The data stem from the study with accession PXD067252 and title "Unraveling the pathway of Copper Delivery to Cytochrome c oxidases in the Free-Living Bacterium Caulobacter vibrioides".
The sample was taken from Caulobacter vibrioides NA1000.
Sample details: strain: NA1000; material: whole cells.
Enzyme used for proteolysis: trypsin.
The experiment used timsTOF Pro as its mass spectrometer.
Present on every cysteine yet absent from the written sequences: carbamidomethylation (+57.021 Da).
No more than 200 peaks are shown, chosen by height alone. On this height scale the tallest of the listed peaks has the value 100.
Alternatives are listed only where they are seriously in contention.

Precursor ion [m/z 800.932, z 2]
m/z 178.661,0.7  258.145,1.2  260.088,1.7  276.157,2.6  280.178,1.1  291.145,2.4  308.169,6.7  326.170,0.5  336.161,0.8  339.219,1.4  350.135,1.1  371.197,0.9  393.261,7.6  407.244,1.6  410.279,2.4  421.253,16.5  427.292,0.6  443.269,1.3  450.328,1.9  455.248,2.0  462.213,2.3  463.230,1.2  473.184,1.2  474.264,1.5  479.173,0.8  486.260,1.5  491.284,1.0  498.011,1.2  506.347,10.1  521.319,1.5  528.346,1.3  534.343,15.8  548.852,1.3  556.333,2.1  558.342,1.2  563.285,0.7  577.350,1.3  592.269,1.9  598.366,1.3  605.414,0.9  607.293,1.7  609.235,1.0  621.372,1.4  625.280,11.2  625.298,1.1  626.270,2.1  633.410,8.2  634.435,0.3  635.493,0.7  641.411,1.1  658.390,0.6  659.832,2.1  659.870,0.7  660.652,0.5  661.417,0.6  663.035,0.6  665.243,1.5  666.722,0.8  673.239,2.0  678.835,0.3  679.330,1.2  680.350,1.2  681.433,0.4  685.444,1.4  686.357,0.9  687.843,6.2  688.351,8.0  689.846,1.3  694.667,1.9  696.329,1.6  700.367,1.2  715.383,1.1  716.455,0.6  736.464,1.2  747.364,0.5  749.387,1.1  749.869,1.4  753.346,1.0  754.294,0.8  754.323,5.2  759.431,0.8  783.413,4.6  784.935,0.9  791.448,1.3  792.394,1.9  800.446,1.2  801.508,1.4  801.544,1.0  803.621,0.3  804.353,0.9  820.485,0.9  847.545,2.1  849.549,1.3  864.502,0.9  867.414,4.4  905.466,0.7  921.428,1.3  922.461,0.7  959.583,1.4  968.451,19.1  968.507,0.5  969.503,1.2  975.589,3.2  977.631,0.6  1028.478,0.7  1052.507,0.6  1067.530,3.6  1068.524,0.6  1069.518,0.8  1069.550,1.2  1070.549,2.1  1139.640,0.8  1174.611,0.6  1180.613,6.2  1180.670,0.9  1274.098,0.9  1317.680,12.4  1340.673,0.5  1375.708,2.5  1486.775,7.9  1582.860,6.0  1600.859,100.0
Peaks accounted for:
  1600.86 precursor
  968.45 y8
  421.25 b4
  534.34 b5
  1317.68 y11
  625.28 y5
  506.35 a5
  633.41 b6
  688.35 y12²⁺ M+1
  393.26 a4
  687.84 y12²⁺
  1180.61 y10
  754.32 y6
  867.41 y7
  1067.53 y9
  276.16 y2
  462.21 y4
  847.55 b8
  407.24 internal GHLV
  258.15 y2-H2O
  679.33 y12-NH3²⁺
  350.14 internal Q(+0.98)YG
  605.41 a6
  1139.64 b10
  1069.52 y9 M+2
  427.29 internal LVTL
  716.46 b7-H2O
  1068.52 y9 M+1
  678.84 y12-H2O²⁺
Candidates, best first:
1) LLGHLVTLQ(+0.98)YGEEK 0.85
2) anything else 0.15
Modified residues: deamidation on Q9
Intensity explained: 66%
Backbone bonds with an ion: 10 of 13
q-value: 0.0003
Protein: Large ribosomal subunit protein bL25 (rplY, B8GZU9)
Protein positions: 58-71
Organism: Caulobacter vibrioides
Observed mass: 1599.849 Da
Order taken from the database: G11-E12, E13-K14